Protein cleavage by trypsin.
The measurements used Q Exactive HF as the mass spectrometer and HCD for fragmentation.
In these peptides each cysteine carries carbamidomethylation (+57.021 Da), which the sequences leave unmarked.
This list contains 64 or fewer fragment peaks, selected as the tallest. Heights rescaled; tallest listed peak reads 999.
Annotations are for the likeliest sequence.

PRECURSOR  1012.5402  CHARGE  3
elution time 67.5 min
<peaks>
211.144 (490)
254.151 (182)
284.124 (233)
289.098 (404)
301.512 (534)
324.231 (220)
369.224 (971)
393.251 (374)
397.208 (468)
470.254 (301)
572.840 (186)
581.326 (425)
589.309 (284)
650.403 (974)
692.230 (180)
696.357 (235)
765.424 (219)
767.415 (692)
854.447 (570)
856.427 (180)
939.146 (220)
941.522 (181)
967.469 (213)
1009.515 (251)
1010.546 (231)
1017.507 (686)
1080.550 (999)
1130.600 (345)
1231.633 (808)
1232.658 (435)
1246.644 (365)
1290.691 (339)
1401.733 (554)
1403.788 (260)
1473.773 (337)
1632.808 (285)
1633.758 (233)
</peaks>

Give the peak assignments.
470.254 is y3 +HWK | 767.415 is y6 +PLS | 854.447 is y7 +S | 1017.507 is y8 +Y | 1130.600 is y9 +L | 1231.633 is y10 +T | 1401.733 is y12 +GI | 1632.808 is y14 +CA | 211.144 is b2 +IP | 397.208 is b4 +EG | 581.326 is b6 +LA | 1009.515 is b10 | 1080.550 is b11 +A | 1290.691 is b13 +PL | 1403.788 is b14 +L | 284.124 is int. PEG

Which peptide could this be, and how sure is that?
{"IPEGLALDEAAPLLCAGITLYSPLSHWK": "99%"}

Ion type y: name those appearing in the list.
y3, y6, y7, y8, y9, y10, y12 and y14.

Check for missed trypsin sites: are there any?
None.